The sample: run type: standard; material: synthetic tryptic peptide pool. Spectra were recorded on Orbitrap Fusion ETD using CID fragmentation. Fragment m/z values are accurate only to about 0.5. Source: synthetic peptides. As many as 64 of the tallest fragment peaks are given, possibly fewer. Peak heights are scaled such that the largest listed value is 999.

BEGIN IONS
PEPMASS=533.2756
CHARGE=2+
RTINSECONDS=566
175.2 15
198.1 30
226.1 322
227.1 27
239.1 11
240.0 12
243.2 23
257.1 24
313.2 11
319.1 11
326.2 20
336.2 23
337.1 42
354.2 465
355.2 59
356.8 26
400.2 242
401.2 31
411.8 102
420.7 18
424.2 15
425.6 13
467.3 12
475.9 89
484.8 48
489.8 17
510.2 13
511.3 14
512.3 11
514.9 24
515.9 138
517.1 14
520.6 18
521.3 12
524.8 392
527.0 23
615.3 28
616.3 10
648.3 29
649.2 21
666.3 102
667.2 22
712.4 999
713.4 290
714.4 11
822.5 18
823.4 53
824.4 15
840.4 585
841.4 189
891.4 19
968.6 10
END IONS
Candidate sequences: {"PQQPSQPQR": "99%"}
Precursor error: +0.3 ppm; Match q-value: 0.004; Neutral mass: 1064.537 Da; Stretches of unproven order: S5-Q6, P7-Q8
Explained peaks: 400.2 y3, 615.3 y5, 712.4 y6, 356.8 y6++, 840.4 y7, 484.8 y8++, 226.1 b2, 354.2 b3, 666.3 b6, 891.4 b8, 823.4 y7-NH3, 411.8 y7-H2O++, 475.9 y8-H2O++, 336.2 b3-H2O, 337.1 b3-NH3, 648.3 b6-H2O, 198.1 a2, 326.2 a3, 355.2 b3 isotope, 401.2 y3 isotope, 616.3 y5 isotope, 667.2 b6 isotope, 713.4 y6 isotope, 824.4 y7-NH3 isotope, 841.4 y7 isotope